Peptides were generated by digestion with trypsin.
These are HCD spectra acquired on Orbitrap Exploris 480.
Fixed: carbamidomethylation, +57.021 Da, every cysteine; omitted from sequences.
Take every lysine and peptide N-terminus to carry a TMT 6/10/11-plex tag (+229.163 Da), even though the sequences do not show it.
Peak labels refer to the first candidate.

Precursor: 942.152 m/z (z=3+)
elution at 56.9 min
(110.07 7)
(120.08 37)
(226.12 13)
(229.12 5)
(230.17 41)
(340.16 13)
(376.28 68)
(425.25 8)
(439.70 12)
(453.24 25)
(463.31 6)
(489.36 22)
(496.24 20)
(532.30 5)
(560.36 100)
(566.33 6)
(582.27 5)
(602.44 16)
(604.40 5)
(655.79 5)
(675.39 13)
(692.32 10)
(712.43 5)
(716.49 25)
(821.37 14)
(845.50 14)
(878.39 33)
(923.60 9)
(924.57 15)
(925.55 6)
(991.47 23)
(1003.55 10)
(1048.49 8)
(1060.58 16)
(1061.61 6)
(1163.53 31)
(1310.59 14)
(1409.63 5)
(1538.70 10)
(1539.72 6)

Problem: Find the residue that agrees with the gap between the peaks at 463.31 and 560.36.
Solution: They sit 97.05 apart, and that matches proline (P) (residue mass 97.05).

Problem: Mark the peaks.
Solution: 376.28 (y1), 463.31 (y2), 560.36 (y3), 675.39 (y4), 845.50 (y6), 1003.55 (y8), 1060.58 (y9), 532.30 (b4), 692.32 (b5), 821.37 (b6), 878.39 (b7), 991.47 (b8), 1048.49 (b9), 1163.53 (b10), 1310.59 (b11), 1538.70 (b13), 229.12 (VE internal), 120.08 (imm F), 230.17 (cleaved tag)

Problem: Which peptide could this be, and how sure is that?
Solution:
1. SSAGCEGIGDFVELLGGTGLDPSK, probability 99%